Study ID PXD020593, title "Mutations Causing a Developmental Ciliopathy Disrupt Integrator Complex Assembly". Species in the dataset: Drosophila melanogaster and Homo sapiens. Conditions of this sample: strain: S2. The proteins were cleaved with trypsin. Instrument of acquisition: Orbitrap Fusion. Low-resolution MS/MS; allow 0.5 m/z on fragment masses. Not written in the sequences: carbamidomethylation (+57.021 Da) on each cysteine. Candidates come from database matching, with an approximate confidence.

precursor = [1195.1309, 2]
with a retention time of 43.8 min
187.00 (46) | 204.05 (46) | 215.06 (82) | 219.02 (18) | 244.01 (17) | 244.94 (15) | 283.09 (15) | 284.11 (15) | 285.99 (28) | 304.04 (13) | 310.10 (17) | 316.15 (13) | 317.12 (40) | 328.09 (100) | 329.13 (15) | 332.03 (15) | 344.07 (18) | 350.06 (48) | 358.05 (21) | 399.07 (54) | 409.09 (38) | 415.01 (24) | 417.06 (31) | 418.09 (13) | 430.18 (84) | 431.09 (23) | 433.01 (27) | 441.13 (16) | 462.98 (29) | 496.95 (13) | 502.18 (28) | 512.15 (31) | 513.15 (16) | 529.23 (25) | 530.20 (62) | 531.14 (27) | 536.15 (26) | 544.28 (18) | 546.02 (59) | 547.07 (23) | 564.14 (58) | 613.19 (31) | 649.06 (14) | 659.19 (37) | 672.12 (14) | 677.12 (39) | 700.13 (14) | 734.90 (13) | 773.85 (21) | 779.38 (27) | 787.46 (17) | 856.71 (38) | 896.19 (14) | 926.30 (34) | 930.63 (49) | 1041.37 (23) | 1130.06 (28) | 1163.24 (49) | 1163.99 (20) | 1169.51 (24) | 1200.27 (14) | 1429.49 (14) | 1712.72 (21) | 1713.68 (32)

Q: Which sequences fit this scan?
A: TLIMAM[Oxidation]PVSFLQDFSYVLLGK
Match probability: 0.98

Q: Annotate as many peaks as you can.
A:
187.00  a_2
204.05  y_2
215.06  b_2
310.10  b_3-H2O
317.12  y_3
328.09  b_3
430.18  y_4
431.09  y_4 isotope
441.13  b_4-H2O
502.18  a_5
512.15  b_5-H2O
529.23  y_5
530.20  b_5
531.14  b_5 isotope
659.19  b_6-H2O
677.12  b_6
779.38  y_7
856.71  y_15++
926.30  y_8
930.63  y_16++
1041.37  y_9
1169.51  y_10
1712.72  y_15

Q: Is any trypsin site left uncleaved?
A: None present.

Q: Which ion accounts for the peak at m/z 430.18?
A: The peak at m/z 430.18 is y_4: the last 4 residues (LLGK), charge 1+.